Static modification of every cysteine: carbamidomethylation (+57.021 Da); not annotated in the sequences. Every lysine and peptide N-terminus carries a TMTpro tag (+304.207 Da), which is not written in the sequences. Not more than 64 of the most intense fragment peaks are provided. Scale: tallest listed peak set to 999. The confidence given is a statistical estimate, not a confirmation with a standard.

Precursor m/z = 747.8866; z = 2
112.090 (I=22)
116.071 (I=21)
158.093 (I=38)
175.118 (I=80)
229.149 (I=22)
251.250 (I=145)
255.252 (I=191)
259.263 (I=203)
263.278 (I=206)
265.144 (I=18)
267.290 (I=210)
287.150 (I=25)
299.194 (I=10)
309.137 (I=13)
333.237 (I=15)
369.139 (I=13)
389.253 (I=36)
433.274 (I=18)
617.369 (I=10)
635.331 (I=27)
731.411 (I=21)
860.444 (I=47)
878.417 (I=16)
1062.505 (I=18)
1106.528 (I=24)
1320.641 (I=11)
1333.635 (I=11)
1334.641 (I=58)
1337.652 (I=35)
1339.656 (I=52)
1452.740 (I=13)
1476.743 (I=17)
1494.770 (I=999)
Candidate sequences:
* QSDENLDLTR | 90%
Formula: C55[13C]7H104N16[15N]2O24
Calculated mass: 1493.7646 Da
Intensity explained: 51%
Species: Cricetulus griseus
Neutral mass: 1493.759 Da
Fragment assignments:
m/z 175.118: y1 +R
m/z 389.253: y3 +LT
m/z 617.369: y5 +LD
m/z 731.411: y6 +N
m/z 860.444: y7 +E
m/z 1062.505: y9 +SD
m/z 433.274: b1 +Q
m/z 635.331: b3 +SD
m/z 878.417: b5 +EN
m/z 1106.528: b7 +LD
m/z 1320.641: b9 +LT
m/z 158.093: y1-NH3
m/z 1494.770: precursor

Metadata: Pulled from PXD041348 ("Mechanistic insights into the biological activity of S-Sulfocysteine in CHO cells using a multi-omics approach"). The sample was prepared from Cricetulus griseus. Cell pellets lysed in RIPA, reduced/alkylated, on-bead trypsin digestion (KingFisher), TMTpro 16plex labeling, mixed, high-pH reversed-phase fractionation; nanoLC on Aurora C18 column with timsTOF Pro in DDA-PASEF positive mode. Conditions of this sample: run type: fraction series; strain: CHO-K1 GS; material: cells; extract: tryptic peptides, high pH reversed-phase fraction; fraction: fraction 1. Proteins were digested with trypsin. Note that the instrument was timsTOF Pro.